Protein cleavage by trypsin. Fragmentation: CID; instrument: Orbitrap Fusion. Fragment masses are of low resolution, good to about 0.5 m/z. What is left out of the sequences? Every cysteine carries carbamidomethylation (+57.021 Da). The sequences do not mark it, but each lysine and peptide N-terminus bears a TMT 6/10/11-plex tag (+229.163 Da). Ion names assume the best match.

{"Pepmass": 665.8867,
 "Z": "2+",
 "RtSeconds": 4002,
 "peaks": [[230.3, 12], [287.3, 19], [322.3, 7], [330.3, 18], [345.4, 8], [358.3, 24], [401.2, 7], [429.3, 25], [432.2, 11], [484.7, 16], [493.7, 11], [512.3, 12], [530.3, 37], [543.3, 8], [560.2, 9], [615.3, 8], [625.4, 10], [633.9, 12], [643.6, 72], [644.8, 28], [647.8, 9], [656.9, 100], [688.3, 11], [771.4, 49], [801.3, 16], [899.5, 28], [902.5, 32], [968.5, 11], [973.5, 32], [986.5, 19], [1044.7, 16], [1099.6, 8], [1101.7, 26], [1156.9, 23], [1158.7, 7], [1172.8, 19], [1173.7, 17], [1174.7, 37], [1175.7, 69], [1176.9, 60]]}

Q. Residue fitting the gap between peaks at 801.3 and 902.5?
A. The interval measures 101.2 and matches threonine (T), residue mass 101.0.

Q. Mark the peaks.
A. y3 +LGR 345.4, y4 +S 432.2, y5 +Q 560.2, y6 +Q 688.3, y7 +L 801.3, y8 +T 902.5, y9 +A 973.5, y10 +A 1044.7, b1 +G 287.3, b2 +A 358.3, b3 +A 429.3, b4 +T 530.3, b5 +L 643.6, b6 +Q 771.4, b7 +Q 899.5, b8 +S 986.5, b9 +L 1099.6, y5-NH3 543.3, b4-H2O 512.3, b5-H2O 625.4, b8-H2O 968.5, a2 330.3, precursor-H2O 2+ 656.9, b5 isotope 644.8

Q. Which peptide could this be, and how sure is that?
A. {"GAATLQQSLGR": "99%"}